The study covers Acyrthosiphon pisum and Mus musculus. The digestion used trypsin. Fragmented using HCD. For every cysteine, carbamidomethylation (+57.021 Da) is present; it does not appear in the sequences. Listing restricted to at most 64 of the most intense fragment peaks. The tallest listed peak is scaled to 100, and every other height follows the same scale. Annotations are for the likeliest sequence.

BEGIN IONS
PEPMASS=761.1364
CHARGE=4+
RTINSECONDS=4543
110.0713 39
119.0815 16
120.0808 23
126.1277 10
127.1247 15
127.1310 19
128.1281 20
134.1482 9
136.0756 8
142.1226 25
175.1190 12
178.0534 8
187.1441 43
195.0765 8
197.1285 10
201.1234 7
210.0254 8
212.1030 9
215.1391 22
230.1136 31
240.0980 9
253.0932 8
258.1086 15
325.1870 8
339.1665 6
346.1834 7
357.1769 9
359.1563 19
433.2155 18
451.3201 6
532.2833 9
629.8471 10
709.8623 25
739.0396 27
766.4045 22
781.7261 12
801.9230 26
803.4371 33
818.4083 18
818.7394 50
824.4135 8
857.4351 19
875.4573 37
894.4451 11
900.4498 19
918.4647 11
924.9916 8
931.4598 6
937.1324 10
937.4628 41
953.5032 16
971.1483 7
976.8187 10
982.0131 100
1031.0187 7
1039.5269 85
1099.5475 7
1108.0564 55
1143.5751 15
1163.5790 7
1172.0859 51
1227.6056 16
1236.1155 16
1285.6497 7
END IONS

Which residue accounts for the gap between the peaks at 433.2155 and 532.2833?
The spacing of 99.0678 matches valine (V), whose residue mass is 99.0684.

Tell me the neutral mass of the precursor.
Multiplying (m/z − 1.00728) by 4 gives a neutral mass of 3040.516 Da.

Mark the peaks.
175.1190: y1, 346.1834: y4, 433.2155: y5, 532.2833: y6, 803.4371: y9, 918.4647: y10, 629.8471: y13^2, 709.8623: y14^2, 766.4045: y15^2, 801.9230: y16^2, 875.4573: y17^2, 924.9916: y18^2, 953.5032: y19^2, 982.0131: y20^2, 1039.5269: y21^2, 1108.0564: y22^2, 739.0396: y22^3, 1143.5751: y23^2, 1172.0859: y24^2, 781.7261: y24^3, 1236.1155: y25^2, 824.4135: y25^3, 1285.6497: y26^2, 857.4351: y26^3, 900.4498: y27^3, 976.8187: y29^3, 215.1391: b2, 937.4628: b28^3, 1031.0187: y21-NH3^2, 1099.5475: y22-NH3^2, 1163.5790: y24-NH3^2, 1227.6056: y25-NH3^2, 197.1285: b2-H2O, 325.1870: b3-H2O, 187.1441: a2, 212.1030: int TQ-H2O, 230.1136: int TQ, 240.0980: int QE-H2O, 253.0932: int HD, 258.1086: int QE, 339.1665: int QEV-H2O, 357.1769: int QEV, 359.1563: int TQE, 110.0713: imm H, 120.0808: imm F

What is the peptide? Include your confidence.
ITQEVQGAHDGGVFALCALRDGTLVSGGGR (near certain)

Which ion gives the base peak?
The ion observed at m/z 982.0131 is y20^2. It represents the last 20 residues (GGVFALCALRDGTLVSGGGR), charge 2+.

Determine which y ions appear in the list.
y1, y4, y5, y6, y9, y10, y13, y14, y15, y16, y17, y18, y19, y20, y21, y22, y23, y24, y25, y26, y27 and y29.